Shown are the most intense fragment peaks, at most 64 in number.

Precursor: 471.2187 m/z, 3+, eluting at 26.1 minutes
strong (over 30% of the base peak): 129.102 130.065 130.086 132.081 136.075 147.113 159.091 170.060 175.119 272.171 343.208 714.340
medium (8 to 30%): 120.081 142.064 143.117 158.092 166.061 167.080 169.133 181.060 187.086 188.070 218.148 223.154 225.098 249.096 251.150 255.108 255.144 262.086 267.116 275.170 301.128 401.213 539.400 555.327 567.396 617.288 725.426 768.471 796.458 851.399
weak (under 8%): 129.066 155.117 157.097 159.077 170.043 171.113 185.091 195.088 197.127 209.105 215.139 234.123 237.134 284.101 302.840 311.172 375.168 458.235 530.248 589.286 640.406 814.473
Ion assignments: y1 +R 175.119 | y2 +P 272.171 | y3 +E 401.213 | y5 +SE 617.288 | y6 +P 714.340 | y7 +H 851.399 | b2 +WN 301.128 | y1-NH3 158.092 | y2-NH3 255.144 | b2-NH3 284.101 | internal-NM[Oxidation]L 375.168 | immonium W 159.091
Peptide call: WNM[Oxidation]LHPSEEPR
Confidence in the match: 99%
Calculated monoisotopic mass: 1410.6350 Da
Precursor mass error: -0.5 ppm
Bond coverage: 7 of 10
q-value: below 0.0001
Neutral mass: 1410.634 Da
Stretches of unproven order: W1-N2, M3-L4, S7-E8

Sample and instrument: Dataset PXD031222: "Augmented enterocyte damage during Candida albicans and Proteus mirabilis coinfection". Organisms in this study: Candida albicans and Proteus mirabilis HI4320. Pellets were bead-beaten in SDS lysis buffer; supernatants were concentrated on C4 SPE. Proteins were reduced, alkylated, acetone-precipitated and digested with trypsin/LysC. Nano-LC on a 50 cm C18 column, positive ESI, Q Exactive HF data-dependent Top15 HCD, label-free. Experimental condition: strain: HI4320; medium: KBM cell culture medium; treatment: none (unconditioned medium); time: 5 h. Proteins were digested with trypsin. Acquisition instrument: Q Exactive HF.